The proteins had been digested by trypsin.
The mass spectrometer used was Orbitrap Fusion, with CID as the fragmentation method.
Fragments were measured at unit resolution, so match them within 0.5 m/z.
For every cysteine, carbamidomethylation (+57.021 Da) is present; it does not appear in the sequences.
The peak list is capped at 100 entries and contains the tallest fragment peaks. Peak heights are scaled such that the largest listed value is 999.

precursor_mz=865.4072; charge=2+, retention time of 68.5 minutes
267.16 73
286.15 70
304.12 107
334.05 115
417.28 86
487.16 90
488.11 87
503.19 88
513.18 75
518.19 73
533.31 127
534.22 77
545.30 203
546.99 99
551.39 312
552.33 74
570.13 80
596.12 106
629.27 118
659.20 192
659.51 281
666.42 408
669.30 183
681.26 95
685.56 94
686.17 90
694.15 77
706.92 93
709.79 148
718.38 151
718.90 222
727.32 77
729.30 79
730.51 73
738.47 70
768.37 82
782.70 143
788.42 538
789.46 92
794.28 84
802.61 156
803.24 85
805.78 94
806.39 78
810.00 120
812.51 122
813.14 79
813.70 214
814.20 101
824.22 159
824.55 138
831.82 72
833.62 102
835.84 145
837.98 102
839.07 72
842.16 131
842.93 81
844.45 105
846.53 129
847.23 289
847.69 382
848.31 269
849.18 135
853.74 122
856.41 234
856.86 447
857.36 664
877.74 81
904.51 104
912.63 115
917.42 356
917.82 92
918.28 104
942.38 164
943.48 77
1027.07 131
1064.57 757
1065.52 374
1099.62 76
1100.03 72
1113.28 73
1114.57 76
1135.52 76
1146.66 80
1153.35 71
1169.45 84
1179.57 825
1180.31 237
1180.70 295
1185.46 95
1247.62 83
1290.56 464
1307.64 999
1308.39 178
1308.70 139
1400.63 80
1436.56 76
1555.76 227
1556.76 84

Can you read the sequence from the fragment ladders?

The uncharged mass of the precursor at m/z 865.4072 (2+) is 1728.800 Da.

Stepping through the y ions from the C-terminus, beginning from water plus a proton (19.018):
y2 304.12: +285.10 = maybe E + R, or V + W; order not shown
y3 417.28: +113.16 = L/I
y? 545.30: +128.02 = maybe K/Q, or A + G; order not shown
y? 659.51: +114.21 = N
y? 788.42: +128.91 = E
y? 917.42: +129.00 = E
y? 1064.57: +147.15 = F
y? 1179.57: +115.00 = D
y? 1307.64: +128.07 = K/Q
Remainder from the last y ion to MH+: 422.17 = an unread stretch

b fragments, read from the N-terminus, starting with one proton (1.007):
b? 551.39: +550.38 = an unread stretch
b? 666.42: +115.03 = D
b? 942.38: +275.96 = maybe E + F, or E + M(+15.99), or L/I + Y; order not shown
b? 1185.46: +243.08 = maybe D + K/Q, or E + N, or G + W, or R + S; order not shown
b? 1555.76: +370.30 = an unread stretch
End of the b ladder to MH+ - H2O: 156.04 = R

Between the cleavages of b 1555.76 and y 304.12, by the precursor mass: 129.07 = E

Combined: [gap 422.17](K/Q)DFEEN[gap 128.02]LER. These steps give only the mass of each gap. L = Leu or Ile.

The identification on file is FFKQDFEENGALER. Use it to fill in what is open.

422.17 = FFK (calculated 422.232)
128.02 = GA (calculated 128.059)
Peptide mass: 1728.811 Da (calculated).

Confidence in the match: very high, 99%
Ion assignments: [(267.16, "a2"), (286.15, "y2-H2O"), (304.12, "y2"), (417.28, "y3"), (533.31, "b4-H2O"), (545.30, "y5"), (551.39, "b4"), (552.33, "b4 M+1"), (659.51, "y6"), (666.42, "b5"), (718.38, "y12^2"), (788.42, "y7"), (789.46, "y7 M+1"), (856.86, "precursor-H2O^2"), (857.36, "precursor-NH3^2"), (917.42, "y8"), (942.38, "b7"), (943.48, "b7 M+1"), (1064.57, "y9"), (1065.52, "y9 M+1"), (1179.57, "y10"), (1185.46, "b9"), (1307.64, "y11"), (1555.76, "b13"), (1556.76, "b13 M+1")]